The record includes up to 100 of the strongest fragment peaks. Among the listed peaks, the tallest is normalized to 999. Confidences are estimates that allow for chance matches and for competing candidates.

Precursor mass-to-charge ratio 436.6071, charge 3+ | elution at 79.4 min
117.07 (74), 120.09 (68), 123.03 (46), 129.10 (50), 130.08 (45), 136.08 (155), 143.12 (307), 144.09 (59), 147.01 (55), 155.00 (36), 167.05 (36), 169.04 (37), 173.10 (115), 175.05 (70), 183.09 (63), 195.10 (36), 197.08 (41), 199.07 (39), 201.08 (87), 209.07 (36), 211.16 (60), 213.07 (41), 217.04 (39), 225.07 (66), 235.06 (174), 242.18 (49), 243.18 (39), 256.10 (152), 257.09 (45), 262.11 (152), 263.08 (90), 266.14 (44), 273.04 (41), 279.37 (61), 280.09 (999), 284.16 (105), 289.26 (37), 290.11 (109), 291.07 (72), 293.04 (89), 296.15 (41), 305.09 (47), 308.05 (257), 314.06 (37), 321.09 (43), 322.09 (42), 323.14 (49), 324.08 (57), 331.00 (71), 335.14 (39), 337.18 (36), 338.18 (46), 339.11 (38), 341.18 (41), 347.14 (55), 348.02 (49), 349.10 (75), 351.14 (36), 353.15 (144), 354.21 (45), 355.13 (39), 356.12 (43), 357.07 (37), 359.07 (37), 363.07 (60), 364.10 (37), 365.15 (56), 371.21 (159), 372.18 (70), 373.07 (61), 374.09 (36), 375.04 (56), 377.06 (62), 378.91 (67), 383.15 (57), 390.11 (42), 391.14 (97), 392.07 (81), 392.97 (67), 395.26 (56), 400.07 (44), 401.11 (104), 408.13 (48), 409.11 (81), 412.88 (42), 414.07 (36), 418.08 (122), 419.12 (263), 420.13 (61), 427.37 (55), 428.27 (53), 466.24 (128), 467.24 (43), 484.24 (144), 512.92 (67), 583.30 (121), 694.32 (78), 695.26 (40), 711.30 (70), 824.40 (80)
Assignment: (+57.02)-LISLLQVLSHK - uncertain, 60%
Precursor neutral mass: 1306.799 Da
Peak identities:
ion	m/z
a1	143.12
b3 or y3	371.21
a2	256.10
b3-H2O or y3-H2O	353.15
y4 or b4	484.24
b4-H2O or y4-H2O	466.24
y5	583.30
b5-H2O++	290.11
y2 or b2	284.16
y7 or b7	824.40
y6	711.30
y1	147.01

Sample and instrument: The sample was sourced from Exaiptasia diaphana. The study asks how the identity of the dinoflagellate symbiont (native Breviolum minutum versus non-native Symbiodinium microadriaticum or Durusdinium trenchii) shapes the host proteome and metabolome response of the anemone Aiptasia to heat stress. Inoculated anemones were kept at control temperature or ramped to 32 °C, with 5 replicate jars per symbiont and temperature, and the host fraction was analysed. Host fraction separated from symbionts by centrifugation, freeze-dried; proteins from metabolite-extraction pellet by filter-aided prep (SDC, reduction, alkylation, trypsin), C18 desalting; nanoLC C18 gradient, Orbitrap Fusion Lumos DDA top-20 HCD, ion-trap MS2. Sample conditions: material: host tissue fraction (symbionts removed). The proteins underwent trypsin digestion. Fragmentation: HCD; instrument: Orbitrap Fusion Lumos. Low-resolution MS/MS; allow 0.5 m/z on fragment masses.